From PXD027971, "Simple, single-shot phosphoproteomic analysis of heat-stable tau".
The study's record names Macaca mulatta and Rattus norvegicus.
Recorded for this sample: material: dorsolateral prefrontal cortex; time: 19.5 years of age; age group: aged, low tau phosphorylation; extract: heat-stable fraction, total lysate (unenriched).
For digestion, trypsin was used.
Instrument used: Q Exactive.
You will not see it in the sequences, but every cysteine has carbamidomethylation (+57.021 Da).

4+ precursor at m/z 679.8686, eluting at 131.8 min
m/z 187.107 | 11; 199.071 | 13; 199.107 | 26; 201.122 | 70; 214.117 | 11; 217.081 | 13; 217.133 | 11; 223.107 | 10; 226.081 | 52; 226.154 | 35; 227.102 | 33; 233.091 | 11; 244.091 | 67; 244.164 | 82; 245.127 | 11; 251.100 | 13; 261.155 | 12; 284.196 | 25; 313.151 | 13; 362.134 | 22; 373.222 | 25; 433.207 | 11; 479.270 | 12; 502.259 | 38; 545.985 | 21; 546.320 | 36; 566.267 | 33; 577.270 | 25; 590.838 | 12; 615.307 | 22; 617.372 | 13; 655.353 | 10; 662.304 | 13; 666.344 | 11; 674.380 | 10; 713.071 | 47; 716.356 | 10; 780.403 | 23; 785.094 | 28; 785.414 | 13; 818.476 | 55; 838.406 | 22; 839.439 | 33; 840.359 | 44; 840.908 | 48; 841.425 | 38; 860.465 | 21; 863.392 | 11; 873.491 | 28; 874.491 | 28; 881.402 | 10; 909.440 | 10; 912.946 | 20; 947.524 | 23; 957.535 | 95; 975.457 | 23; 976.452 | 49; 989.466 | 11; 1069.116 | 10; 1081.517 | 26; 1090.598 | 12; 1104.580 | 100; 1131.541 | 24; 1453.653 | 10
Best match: SLYSEPFKEPPKVEKPSVQSSKPK (90%)
Mods: none
Monoisotopic mass: 2715.4483 Da
Precursor mass error: -1.1 ppm
Explained intensity: 37%
Bond coverage: 8 of 23
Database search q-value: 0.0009
Protein match: Microtubule associated protein 6 (MAP6, A0A5F8AFI8)
Position in protein: 363-386
Organism: Macaca mulatta
Precursor neutral mass: 2715.445 Da
Residues the ladder does not order: S1-L2, S4-E5, P6-E9, P10-K15, P16-V18, S20-K22, P23-K24
Identified fragments:
201.12 → b2
226.15 → y2-18
244.16 → y2
373.22 → int. PFK
433.21 → b4-18
479.27 → y9(2+)
545.99 → y15(3+)
546.32 → y5
674.38 → y6
713.07 → y19(3+)
785.09 → y21(3+)
818.48 → y15(2+)
839.44 → y22(3+)
874.49 → y16-17(2+)
957.54 → y9
1069.12 → y19(2+)
1081.52 → b9